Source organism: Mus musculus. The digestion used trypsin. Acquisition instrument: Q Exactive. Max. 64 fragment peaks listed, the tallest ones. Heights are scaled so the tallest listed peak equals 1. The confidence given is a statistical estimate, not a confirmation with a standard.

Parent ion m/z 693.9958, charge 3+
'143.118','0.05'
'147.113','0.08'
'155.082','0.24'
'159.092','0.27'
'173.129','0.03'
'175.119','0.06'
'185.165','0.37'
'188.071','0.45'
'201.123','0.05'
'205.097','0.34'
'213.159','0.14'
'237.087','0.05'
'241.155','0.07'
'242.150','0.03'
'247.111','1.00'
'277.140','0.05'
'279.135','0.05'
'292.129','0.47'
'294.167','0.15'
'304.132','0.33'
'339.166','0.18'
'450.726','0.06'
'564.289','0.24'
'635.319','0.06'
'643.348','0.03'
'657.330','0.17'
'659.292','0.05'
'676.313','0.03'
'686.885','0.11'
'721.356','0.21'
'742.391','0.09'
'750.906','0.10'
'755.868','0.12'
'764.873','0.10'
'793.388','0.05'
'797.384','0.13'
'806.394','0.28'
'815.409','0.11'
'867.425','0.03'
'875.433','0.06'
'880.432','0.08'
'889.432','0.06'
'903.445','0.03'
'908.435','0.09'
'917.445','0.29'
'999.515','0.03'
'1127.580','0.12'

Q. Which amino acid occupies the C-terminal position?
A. Residue: methionine (M).

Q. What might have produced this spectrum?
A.
1. HRPHEVGSVQWAGSTFGPM: 0.99

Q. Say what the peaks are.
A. 155.082 = GP internal, 159.092 = immonium W, 205.097 = FG internal, 247.111 = y(2), 277.140 = b(2)-NH3, 294.167 = b(2), 304.132 = y(3), 450.726 = b(8)(2+), 564.289 = b(10)(2+), 657.330 = b(5), 721.356 = b(13)(2+), 755.868 = b(14)-H2O(2+), 764.873 = b(14)(2+), 806.394 = b(15)-H2O(2+), 815.409 = b(15)(2+), 908.435 = b(17)-H2O(2+), 917.445 = b(17)(2+), 999.515 = b(9), 1127.580 = b(10)

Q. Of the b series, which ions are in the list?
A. b2, b5, b8, b9, b10, b13, b14, b15 and b17.

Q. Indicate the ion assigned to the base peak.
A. Identity of m/z 247.111: y(2) - the last 2 residues (PM), charge 1+.